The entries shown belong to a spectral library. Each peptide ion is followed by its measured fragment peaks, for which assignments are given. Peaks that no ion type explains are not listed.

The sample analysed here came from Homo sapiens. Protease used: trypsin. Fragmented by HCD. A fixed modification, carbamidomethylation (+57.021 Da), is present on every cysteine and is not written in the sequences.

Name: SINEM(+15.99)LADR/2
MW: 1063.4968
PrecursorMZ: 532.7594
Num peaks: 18
102.056 70 imm(E)
158.094 37 y1-NH3
173.130 999 a2
175.120 272 y1
201.125 167 b2
216.099 43 int NE-CO
244.095 56 int NE
290.148 59 y2
315.168 47 b3
361.185 82 y3
474.270 109 y4
557.309 50 y5-CH4SO
621.307 112 y5
686.351 73 y6-CH4SO
750.351 103 y6
800.395 280 y7-CH4SO
847.366 54 y7-NH3
864.398 371 y7
Conf.: 0.99

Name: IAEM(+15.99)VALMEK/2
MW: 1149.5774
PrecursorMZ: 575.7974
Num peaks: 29
129.103 145 y1-H2O
130.086 123 y1-NH3
147.113 293 y1
157.134 860 a2
173.092 146 int AE-CO
185.129 841 b2
201.088 173 int AE
258.146 197 y2-H2O
259.076 320 int EM(+15.99)-H2O
276.156 278 y2
277.086 162 int EM(+15.99)
314.171 205 b3
348.123 214 int AEM(+15.99)
407.197 539 y3
447.192 129 int AEM(+15.99)V
461.207 115 b4
520.281 538 y4
542.265 117 b5-H2O
543.797 185 precursor-CH4SO²⁺
591.318 999 y5
631.316 144 b6
690.388 755 y6
773.425 226 y7-CH4SO
837.423 505 y7
902.469 542 y8-CH4SO
948.455 128 y8-H2O
966.464 702 y8
973.505 392 y9-CH4SO
1037.503 781 y9
Conf.: 0.99

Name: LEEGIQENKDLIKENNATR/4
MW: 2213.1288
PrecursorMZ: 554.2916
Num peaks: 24
175.120 74 y1
215.140 999 a2
243.134 556 b2
416.718 410 y7²⁺
473.261 158 y8²⁺
529.803 185 y9²⁺
558.293 167 y14³⁺
575.296 336 y5
587.316 144 y10²⁺
614.996 631 y16³⁺
658.013 619 y17³⁺
701.026 324 y18³⁺
704.334 586 y6
708.386 151 y12²⁺
763.903 165 y13-H2O²⁺
772.909 211 y13²⁺
773.408 237 y13²⁺+i
827.938 164 y14-H2O²⁺
828.425 376 y14-NH3²⁺
832.431 494 y7
836.940 271 y14²⁺
837.435 381 y14²⁺+i
921.993 162 y16²⁺
945.516 169 y8
Conf.: 0.99

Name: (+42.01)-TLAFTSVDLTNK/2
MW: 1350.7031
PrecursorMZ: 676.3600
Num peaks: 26
116.071 193 a1
120.081 712 imm(F)
129.102 522 y1-H2O
130.087 150 y1-NH3
147.113 242 y1
185.129 131 int LA
197.129 116 int LT-H2O
201.123 188 int DL-CO
215.139 105 int LT
219.113 103 int AF
229.118 95 int DL
229.155 999 a2
239.139 699 b2-H2O
257.149 713 b2
261.157 154 y2
302.136 84 int SVD
310.176 84 b3-H2O
328.187 379 b3
362.203 271 y3
403.183 101 int TSVD
475.291 198 y4
590.315 178 y5
776.412 170 y7
877.462 240 y8
1024.541 139 y9
1095.574 137 y10
Conf.: 0.99

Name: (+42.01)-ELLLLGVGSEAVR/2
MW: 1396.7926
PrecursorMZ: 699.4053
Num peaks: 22
172.060 28 b1
175.120 99 y1
199.181 46 int LL-CO
227.176 42 int LL
274.188 32 y2
285.145 681 b2
345.226 70 y3
370.236 95 a3
398.230 833 b3
474.269 35 y4
511.314 379 b4
561.301 119 y5
618.323 450 y6
624.400 96 b5
681.423 63 b6
717.391 188 y7
756.403 24 y8-H2O
757.385 30 y8-NH3
774.412 999 y8
887.496 492 y9
1000.583 267 y10
1113.665 64 y11
Conf.: 0.99